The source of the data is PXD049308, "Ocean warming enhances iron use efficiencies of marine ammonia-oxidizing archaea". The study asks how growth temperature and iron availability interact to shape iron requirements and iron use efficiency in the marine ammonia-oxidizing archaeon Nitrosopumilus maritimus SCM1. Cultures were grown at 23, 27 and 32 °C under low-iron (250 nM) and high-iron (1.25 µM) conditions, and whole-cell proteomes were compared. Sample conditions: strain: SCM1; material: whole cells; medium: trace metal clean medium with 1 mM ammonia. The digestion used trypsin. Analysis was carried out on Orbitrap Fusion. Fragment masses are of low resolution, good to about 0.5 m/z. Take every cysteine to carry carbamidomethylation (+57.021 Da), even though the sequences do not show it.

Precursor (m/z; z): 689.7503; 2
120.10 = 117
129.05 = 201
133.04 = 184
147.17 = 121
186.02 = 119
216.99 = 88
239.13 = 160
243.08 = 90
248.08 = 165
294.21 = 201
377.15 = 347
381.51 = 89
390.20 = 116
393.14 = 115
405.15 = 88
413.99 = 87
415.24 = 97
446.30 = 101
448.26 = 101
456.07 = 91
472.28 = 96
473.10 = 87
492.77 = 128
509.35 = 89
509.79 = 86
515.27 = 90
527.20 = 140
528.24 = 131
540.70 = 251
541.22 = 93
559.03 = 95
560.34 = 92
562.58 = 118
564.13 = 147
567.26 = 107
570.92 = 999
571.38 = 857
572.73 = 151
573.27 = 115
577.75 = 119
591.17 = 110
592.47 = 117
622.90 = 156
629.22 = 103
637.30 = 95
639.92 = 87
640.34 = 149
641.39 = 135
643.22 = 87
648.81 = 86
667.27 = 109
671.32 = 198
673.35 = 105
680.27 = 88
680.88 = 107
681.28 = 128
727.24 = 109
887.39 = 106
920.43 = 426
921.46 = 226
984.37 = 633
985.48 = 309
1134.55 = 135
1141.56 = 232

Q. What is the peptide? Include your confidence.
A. FSCPCCGSEM(ox)K
Estimated probability: 99%

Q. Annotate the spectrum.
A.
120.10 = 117 unassigned
129.05 = 201 y1-H2O
133.04 = 184 unassigned
147.17 = 121 y1
186.02 = 119 unassigned
216.99 = 88 b2-H2O
239.13 = 160 unassigned
243.08 = 90 unassigned
248.08 = 165 unassigned
294.21 = 201 y2
377.15 = 347 b3-H2O
381.51 = 89 unassigned
390.20 = 116 unassigned
393.14 = 115 unassigned
405.15 = 88 y3-H2O
413.99 = 87 unassigned
415.24 = 97 unassigned
446.30 = 101 unassigned
448.26 = 101 unassigned
456.07 = 91 unassigned
472.28 = 96 unassigned
473.10 = 87 unassigned
492.77 = 128 y8 2+
509.35 = 89 unassigned
509.79 = 86 unassigned
515.27 = 90 unassigned
527.20 = 140 unassigned
528.24 = 131 unassigned
540.70 = 251 unassigned
541.22 = 93 unassigned
559.03 = 95 unassigned
560.34 = 92 unassigned
562.58 = 118 unassigned
564.13 = 147 unassigned
567.26 = 107 y5
570.92 = 999 unassigned
571.38 = 857 unassigned
572.73 = 151 y9 2+
573.27 = 115 unassigned
577.75 = 119 unassigned
591.17 = 110 unassigned
592.47 = 117 unassigned
622.90 = 156 unassigned
629.22 = 103 unassigned
637.30 = 95 unassigned
639.92 = 87 unassigned
640.34 = 149 unassigned
641.39 = 135 unassigned
643.22 = 87 unassigned
648.81 = 86 unassigned
667.27 = 109 unassigned
671.32 = 198 unassigned
673.35 = 105 unassigned
680.27 = 88 unassigned
680.88 = 107 precursor-H2O 2+
681.28 = 128 unassigned
727.24 = 109 y6
887.39 = 106 y7
920.43 = 426 unassigned
921.46 = 226 unassigned
984.37 = 633 y8
985.48 = 309 y8 isotope
1134.55 = 135 unassigned
1141.56 = 232 unassigned

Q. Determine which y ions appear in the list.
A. y1, y2, y5, y6, y7, y8 and y9.

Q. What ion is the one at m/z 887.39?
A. m/z 887.39, ion y7, the last 7 residues (CCGSEMK), charge 1+.

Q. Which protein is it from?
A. Uncharacterized protein (Nmar_1194, A9A5T5), residues 140 to 150.

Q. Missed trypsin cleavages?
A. Zero.